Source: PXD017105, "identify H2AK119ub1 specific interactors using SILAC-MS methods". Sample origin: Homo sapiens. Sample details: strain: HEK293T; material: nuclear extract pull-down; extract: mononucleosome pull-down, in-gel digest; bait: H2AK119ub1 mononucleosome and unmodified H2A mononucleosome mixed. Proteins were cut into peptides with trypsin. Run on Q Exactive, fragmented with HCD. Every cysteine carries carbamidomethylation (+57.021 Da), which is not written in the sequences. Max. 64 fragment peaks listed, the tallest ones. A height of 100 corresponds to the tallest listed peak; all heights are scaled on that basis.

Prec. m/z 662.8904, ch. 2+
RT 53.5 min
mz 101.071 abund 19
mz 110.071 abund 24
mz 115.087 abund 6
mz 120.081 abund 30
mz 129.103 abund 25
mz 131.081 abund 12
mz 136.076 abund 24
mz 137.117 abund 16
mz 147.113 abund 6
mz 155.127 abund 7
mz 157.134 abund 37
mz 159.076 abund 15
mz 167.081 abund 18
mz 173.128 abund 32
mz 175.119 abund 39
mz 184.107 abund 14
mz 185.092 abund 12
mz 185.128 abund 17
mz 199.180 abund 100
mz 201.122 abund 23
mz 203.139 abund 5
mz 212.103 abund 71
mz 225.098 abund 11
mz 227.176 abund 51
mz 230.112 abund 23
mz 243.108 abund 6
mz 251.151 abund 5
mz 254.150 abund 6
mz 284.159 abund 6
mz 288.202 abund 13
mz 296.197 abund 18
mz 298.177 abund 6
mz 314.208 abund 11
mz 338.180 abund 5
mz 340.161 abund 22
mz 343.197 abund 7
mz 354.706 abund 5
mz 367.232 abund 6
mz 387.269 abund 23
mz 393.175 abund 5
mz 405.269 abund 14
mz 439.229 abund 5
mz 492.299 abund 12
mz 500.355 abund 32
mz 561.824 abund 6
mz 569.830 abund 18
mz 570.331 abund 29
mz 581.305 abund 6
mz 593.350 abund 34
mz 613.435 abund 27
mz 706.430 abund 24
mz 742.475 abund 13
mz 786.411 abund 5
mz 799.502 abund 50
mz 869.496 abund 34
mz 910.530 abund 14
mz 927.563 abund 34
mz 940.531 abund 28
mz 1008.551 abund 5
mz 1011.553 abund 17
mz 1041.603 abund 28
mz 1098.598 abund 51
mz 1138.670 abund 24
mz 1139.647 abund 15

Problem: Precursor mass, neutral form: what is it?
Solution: The neutral mass is 1323.766 Da, from (m/z − 1.00728) × 2.

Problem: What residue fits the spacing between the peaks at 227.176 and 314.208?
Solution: Measured gap 87.032 versus residue mass 87.032: a match to serine (S).

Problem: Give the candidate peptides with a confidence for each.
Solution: LLSAAYITSHLK(+8.01)
Certainty: 0.99

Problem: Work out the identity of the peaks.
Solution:
110.071	imm(H)
136.076	imm(Y)
137.117	y1-H2O
155.127	y1
199.180	a2
212.103	int SAA-H2O
227.176	b2
230.112	int SAA
296.197	b3-H2O
314.208	b3
338.180	int SHL
343.197	int LSAA
367.232	b4-H2O
393.175	int SAAY
405.269	y3
439.229	int ITSH
492.299	y4
593.350	y5
706.430	y6
869.496	y7
940.531	y8
1011.553	y9
1098.598	y10

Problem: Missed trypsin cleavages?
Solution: None present.